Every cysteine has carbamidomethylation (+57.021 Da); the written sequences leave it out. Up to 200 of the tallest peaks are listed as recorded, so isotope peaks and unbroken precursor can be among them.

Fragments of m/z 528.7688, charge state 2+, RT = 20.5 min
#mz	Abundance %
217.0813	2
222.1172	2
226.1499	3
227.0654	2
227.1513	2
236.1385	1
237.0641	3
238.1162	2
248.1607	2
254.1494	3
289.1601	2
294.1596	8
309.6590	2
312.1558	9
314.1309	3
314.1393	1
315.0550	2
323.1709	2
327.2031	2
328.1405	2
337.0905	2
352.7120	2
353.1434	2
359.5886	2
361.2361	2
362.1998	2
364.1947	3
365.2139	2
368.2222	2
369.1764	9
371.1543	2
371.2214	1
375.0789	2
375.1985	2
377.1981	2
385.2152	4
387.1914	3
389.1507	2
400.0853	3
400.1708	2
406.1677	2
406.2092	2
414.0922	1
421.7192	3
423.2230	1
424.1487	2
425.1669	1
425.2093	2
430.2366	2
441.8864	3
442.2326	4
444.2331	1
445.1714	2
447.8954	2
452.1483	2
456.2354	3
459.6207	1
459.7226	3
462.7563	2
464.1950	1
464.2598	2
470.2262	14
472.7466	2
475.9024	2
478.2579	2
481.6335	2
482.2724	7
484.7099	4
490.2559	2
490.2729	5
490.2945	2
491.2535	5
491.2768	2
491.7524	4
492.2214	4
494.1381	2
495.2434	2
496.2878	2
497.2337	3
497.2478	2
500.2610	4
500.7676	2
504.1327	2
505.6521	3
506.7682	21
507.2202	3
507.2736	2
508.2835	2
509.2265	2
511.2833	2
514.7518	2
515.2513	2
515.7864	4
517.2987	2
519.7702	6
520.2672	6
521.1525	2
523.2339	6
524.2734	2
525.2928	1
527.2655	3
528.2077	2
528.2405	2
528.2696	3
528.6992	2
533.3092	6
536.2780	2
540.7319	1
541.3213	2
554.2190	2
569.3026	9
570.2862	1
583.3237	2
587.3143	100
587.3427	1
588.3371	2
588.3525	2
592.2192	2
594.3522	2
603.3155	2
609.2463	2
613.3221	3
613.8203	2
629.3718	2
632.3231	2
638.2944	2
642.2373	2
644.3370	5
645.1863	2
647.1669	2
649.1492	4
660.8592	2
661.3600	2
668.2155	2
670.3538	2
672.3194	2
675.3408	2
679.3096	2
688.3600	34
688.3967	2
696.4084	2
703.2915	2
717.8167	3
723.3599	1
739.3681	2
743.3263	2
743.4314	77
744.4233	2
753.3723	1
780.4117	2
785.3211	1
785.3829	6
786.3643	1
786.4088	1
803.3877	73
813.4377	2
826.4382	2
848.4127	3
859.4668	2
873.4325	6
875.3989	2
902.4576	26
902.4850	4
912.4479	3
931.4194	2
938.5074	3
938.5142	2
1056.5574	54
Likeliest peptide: GPVDTPESVR
Estimated probability: 99%
Lower-ranked matches: n/a
PTMs: none
Molecular formula: C44H73N13O17
Theoretical neutral mass: 1055.5247 Da
Precursor error: -1.6 ppm
Protein: Polyisoprenylphosphate hexose-1-phosphotransferase hfsE (hfsE, A0A0H3CAU6)
Species: Caulobacter vibrioides
Measured neutral mass: 1055.523 Da
Marked peaks:
490.2559	y4
587.3143	y5
294.1596	y5²⁺
688.3600	y6
803.3877	y7
902.4576	y8
500.2610	y9²⁺
254.1494	b3
369.1764	b4
470.2262	b5
569.3026	y5-H2O
570.2862	y5-NH3
670.3538	y6-H2O
785.3829	y7-H2O
786.3643	y7-NH3
491.2535	y9-H2O²⁺
236.1385	b3-H2O
217.0813	int DT
312.1558	int PVD
491.7524	y9-H2O²⁺ isotope
500.7676	y9²⁺ isotope

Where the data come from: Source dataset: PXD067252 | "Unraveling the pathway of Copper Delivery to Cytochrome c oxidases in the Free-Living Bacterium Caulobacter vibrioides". The analysed material came from Caulobacter vibrioides NA1000. Sample details: strain: NA1000; material: whole cells. The digestion used trypsin. The data come from timsTOF Pro.